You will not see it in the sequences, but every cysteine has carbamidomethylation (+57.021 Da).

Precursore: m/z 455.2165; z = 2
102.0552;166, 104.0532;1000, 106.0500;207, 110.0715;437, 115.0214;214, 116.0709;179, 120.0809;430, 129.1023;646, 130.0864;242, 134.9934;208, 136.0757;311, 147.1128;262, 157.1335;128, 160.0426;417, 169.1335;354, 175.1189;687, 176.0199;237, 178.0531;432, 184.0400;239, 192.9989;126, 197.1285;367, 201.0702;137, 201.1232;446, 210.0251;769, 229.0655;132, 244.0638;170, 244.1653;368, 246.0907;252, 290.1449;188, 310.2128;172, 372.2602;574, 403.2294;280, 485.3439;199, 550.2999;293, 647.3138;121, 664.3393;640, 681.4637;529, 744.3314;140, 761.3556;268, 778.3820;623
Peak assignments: Imm-M (104.0532) | Imm-F (120.0809) | y1+ (175.1189) | b2-NH3+ (229.0655) | b2+ (246.0907) | y2+ (290.1449) | y3+ (403.2294) | y4+ (550.2999) | y5-NH3+ (647.3138) | y5+ (664.3393) | y6-NH3+ (761.3556) | y6+ (778.3820)
What it could be:
1. MNNFLDR, probability 0.99
Modifications: none | Formula: C38H60N12O12S | Calculated mass: 908.4174 Da | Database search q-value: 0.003 | Observed mass: 908.418 Da | Cleavage: one end was not made by the enzyme | Order not fixed by the main ion series: none

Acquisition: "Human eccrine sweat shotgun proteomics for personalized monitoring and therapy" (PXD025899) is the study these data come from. Taxon: Homo sapiens. Conditions of this sample: material: eccrine sweat; clinical group: healthy. Proteins were subjected to digestion with trypsin. Instrument used: Q Exactive Plus. Peaks come from MaxQuant's processed lists, in which most multiply charged fragments are given as 1+.